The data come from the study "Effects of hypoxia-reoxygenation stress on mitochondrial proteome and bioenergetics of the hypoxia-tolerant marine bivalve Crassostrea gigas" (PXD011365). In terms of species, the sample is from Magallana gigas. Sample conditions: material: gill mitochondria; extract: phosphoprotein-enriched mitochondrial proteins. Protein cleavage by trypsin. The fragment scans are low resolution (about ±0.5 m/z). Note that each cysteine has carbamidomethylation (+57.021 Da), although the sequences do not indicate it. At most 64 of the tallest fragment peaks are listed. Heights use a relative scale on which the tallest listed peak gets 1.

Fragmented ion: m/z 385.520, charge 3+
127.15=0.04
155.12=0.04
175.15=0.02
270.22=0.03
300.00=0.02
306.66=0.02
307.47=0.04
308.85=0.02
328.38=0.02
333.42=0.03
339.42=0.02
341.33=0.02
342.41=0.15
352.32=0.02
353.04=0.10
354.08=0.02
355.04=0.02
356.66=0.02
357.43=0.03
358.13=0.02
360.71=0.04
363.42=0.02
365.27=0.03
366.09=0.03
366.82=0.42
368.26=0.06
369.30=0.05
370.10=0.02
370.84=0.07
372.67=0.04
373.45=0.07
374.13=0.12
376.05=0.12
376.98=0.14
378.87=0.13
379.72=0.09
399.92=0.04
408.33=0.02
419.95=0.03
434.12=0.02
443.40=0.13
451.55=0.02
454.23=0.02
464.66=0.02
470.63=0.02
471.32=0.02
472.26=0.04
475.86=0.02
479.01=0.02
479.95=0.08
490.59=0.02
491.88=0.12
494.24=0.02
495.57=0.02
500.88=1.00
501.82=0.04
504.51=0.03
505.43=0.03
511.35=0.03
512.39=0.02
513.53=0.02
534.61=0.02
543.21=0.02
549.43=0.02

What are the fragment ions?
511.35: y4
342.41: y6^2+ +AT
443.40: y8^2+ +SD
500.88: y9^2+ +D
366.82: y10^3+ +P
155.12: b2 +GP
270.22: b3 +D
472.26: b5 +SD
491.88: y9-H2O^2+

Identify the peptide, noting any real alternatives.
{"GPDSDATNLHK": "99%"}

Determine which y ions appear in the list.
y4, y6, y8, y9 and y10.

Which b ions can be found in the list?
b2, b3 and b5.